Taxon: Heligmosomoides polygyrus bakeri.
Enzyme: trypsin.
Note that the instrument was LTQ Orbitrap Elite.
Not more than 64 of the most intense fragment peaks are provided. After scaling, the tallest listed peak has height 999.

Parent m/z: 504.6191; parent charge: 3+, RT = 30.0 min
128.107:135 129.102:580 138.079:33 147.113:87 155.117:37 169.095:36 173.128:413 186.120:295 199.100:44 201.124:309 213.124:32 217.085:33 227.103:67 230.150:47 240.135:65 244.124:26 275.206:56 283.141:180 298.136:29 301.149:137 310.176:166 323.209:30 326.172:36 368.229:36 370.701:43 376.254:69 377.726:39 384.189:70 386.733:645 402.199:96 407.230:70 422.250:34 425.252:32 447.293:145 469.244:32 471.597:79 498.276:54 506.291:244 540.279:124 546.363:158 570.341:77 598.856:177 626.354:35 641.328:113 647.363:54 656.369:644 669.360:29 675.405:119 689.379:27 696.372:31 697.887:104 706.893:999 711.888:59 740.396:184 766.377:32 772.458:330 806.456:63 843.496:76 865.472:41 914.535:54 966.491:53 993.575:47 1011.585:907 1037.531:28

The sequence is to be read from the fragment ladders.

The precursor ion (m/z 504.6191, charge 3+) has a neutral mass of 1510.835 Da.

Beginning at water plus a proton (19.018), read the y ions from the C-terminus:
y1 147.113: +128.095 = K
y2 275.206: +128.093 = K
y3 376.254: +101.048 = T
y4 447.293: +71.039 = A
y5 546.363: +99.070 = V
y6 675.405: +129.042 = E
y7 772.458: +97.053 = P
y8 843.496: +71.038 = A
y9 914.535: +71.039 = A
y10 1011.585: +97.050 = P
From the final y ion to the whole peptide (MH+): 500.26 = residues not identified by this step

b ladder (N-terminus first), start = proton (1.007):
b2 201.124: +200.117 = a gap that may be L/I + S, or T + V (this step gives no order)
b? 669.360: +468.236 = residues not identified by this step
b? 740.396: +71.036 = A
b? 966.491: +226.095 = a gap that may be E + P (this step gives no order)

Across the two ladders, b 201.124 to the complement of y 1011.585: 300.14 = a gap that may be H + Y, or N + W (this step gives no order)

So far the sequence reads <gap 200.117><gap 300.14>PAAPEVATKK, with masses in place of the unread parts.

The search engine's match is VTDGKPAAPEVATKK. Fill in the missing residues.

200.117 Da is VT, whose residues add up to 200.116.
300.14 Da is DGK, whose residues add up to 300.143.
Its calculated mass is 1510.836 Da, and the precursor gives 1510.835.

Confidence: 99%
Ion assignments: 129.102: y1-H2O | 147.113: y1 | 173.128: a2 | 201.124: b2 | 217.085: internal TD | 227.103: internal PE | 230.150: internal TK | 240.135: internal PAA | 275.206: y2 | 301.149: internal DGK | 326.172: internal PEV | 368.229: internal KPAA | 370.701: b8++ | 376.254: y3 | 377.726: y7-H2O++ | 386.733: y7++ | 402.199: internal TDGK | 422.250: y8++ | 447.293: y4 | 471.597: y14+++ | 506.291: y10++ | 546.363: y5 | 570.341: y11++ | 598.856: y12++ | 626.354: internal PEVATK | 647.363: y13-H2O++ | 656.369: y13++ | 669.360: b7 | 675.405: y6 | 697.887: y14-H2O++ | 706.893: y14++ | 740.396: b8 | 772.458: y7 | 843.496: y8 | 914.535: y9 | 966.491: b10 | 993.575: y10-H2O | 1011.585: y10